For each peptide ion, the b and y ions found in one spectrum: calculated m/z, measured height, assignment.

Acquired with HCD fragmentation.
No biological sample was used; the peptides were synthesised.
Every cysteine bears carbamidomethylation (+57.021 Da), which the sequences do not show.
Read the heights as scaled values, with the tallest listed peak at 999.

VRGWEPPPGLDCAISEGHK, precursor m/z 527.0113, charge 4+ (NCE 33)
- 147.11 <214> y1
- 284.17 <41> y2
- 314.66 <77> b5++
- 341.19 <104> y3
- 363.19 <319> b6++
- 411.72 <99> b7++
- 460.89 <47> y13+++
- 470.24 <66> y4
- 493.24 <59> y14+++
- 499.28 <290> b4
- 545.30 <40> b10++
- 557.27 <325> y5
- 593.78 <42> y11++
- 628.32 <999> b5
- 642.31 <678> y12++
- 670.35 <199> y6
- 690.83 <455> y13++
- 725.37 <241> b6
- 739.36 <100> y14++
- 741.39 <117> y7
- 901.42 <134> y8
- 1016.45 <103> y9
- 1186.55 <68> y11

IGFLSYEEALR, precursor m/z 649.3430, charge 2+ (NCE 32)
- 171.11 <105> b2
- 175.12 <69> y1
- 288.20 <23> y2
- 318.18 <360> b3
- 359.24 <63> y3
- 390.70 <8> y6++
- 431.27 <14> b4
- 488.28 <106> y4
- 490.76 <8> y8++
- 518.30 <9> b5
- 564.29 <4> y9++
- 617.33 <165> y5
- 681.36 <2> b6
- 780.39 <316> y6
- 867.42 <999> y7
- 980.50 <360> y8
- 1010.48 <2> b9
- 1127.57 <75> y9
- 1184.59 <257> y10

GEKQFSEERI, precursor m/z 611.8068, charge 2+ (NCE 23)
- 187.07 <40> b2
- 288.20 <60> y2
- 315.17 <188> b3
- 417.25 <193> y3
- 443.22 <330> b4
- 518.77 <999> y8++
- 546.26 <259> b9++
- 583.30 <90> y9++
- 590.29 <181> b5
- 633.32 <440> y5
- 677.33 <39> b6
- 780.39 <751> y6
- 806.37 <125> b7
- 908.45 <877> y7
- 935.41 <50> b8
- 1036.54 <93> y8

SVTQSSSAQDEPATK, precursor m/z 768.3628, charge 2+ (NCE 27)
- 147.11 <95> y1
- 187.11 <338> b2
- 248.16 <96> y2
- 288.16 <132> b3
- 416.25 <672> y4
- 503.25 <137> b5
- 545.29 <96> y5
- 624.79 <155> y12++
- 660.32 <149> y6
- 675.31 <576> y13++
- 788.38 <224> y7
- 859.42 <296> y8
- 946.45 <423> y9
- 991.43 <45> b10
- 1033.48 <551> y10
- 1120.51 <999> y11
- 1248.57 <138> y12
- 1349.62 <155> y13

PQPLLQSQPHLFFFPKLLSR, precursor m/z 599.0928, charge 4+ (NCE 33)
- 175.12 <115> y1
- 226.12 <999> b2
- 262.15 <29> y2
- 357.24 <156> y6++
- 375.24 <106> y3
- 430.77 <25> y7++
- 436.26 <29> b4
- 488.32 <238> y4
- 501.29 <104> y12+++
- 549.34 <91> b5
- 563.80 <20> b10++
- 572.99 <17> y14+++
- 577.84 <62> y9++
- 616.41 <108> y5
- 634.38 <82> y10++
- 653.37 <63> y16+++
- 677.40 <21> b6
- 691.07 <56> y17+++
- 702.91 <133> y11++
- 713.47 <518> y6
- 723.42 <443> y18+++
- 751.44 <659> y12++
- 858.98 <300> y14++
- 860.54 <192> y7
- 923.01 <218> y15++
- 979.55 <484> y16++
- 1007.60 <220> y8
- 1036.10 <170> y17++
- 1154.67 <374> y9
- 1267.76 <150> y10
- 1501.87 <99> y12

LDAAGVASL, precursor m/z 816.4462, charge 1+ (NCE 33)
- 132.10 <65> y1
- 219.13 <364> y2
- 229.12 <529> b2
- 290.17 <164> y3
- 300.16 <999> b3
- 371.19 <216> b4
- 389.24 <28> y4
- 428.21 <668> b5
- 446.26 <32> y5
- 517.30 <19> y6
- 527.28 <369> b6
- 588.34 <13> y7
- 598.32 <84> b7
- 685.35 <29> b8

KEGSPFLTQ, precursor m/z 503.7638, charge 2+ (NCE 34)
- 147.08 <999> y1
- 248.12 <854> y2
- 250.13 <11> b5++
- 258.14 <34> b2
- 315.17 <19> b3
- 402.20 <92> b4
- 430.73 <41> b8++
- 499.25 <76> b5
- 605.33 <35> y5
- 646.32 <366> b6
- 759.40 <339> b7
- 860.45 <130> b8